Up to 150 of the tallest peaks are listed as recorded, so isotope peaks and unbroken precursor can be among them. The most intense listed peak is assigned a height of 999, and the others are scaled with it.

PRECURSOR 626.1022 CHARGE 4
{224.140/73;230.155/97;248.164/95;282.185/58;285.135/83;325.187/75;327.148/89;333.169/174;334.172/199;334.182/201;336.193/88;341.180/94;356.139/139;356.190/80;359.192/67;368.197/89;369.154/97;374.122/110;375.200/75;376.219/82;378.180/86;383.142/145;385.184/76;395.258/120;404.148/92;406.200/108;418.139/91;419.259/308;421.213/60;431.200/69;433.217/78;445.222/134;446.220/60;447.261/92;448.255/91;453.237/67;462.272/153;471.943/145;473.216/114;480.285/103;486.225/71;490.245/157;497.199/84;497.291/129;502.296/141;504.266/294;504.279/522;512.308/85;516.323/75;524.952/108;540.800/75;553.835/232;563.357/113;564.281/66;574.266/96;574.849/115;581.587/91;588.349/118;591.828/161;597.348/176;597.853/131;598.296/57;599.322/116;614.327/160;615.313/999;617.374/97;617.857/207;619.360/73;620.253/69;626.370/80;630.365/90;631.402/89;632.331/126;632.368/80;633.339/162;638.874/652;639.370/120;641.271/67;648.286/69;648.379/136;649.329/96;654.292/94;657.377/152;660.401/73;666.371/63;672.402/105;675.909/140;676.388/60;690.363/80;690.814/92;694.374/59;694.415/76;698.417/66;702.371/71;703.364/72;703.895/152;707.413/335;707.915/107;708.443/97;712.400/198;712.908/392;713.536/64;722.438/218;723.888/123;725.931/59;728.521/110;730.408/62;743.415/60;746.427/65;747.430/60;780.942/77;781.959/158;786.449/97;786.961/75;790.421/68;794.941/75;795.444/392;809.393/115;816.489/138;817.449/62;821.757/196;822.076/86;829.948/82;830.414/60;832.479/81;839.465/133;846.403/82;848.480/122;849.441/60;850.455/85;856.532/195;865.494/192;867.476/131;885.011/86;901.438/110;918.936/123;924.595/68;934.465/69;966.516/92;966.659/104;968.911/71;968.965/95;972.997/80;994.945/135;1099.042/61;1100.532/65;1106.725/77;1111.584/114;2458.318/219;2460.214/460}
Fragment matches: {"248.164": "y(2)", "334.172": "b(3)", "359.192": "y(3)-NH3", "376.219": "y(3)", "385.184": "int(QGAQ)", "447.261": "b(4)", "448.255": "y(9)-H2O++", "462.272": "int(GYLK)", "504.279": "y(5)", "553.835": "b(10)++", "588.349": "b(11)-H2O++", "597.348": "b(11)++", "597.853": "b(11)++ isotope", "614.327": "y(6)-H2O", "615.313": "y(6)-NH3", "632.331": "y(6)", "638.874": "b(12)-H2O++", "639.370": "b(12)-H2O++ isotope", "672.402": "b(6)", "712.400": "b(13)-H2O++", "712.908": "b(13)-NH3++", "786.449": "b(14)-NH3++", "794.941": "b(14)++", "856.532": "b(8)"}
Potential peptides:
1. IGYLKPALLHSTFFPALQGAQTK	0.90
Precursor mass error: -1.8 ppm | Cleavages seen: 11 of 22 | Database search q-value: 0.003 | Precursor neutral mass: 2500.380 Da

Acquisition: Sample details: extract: PBS wash with protease inhibitors. Cleaved with trypsin. The instrument in this experiment was timsTOF Pro.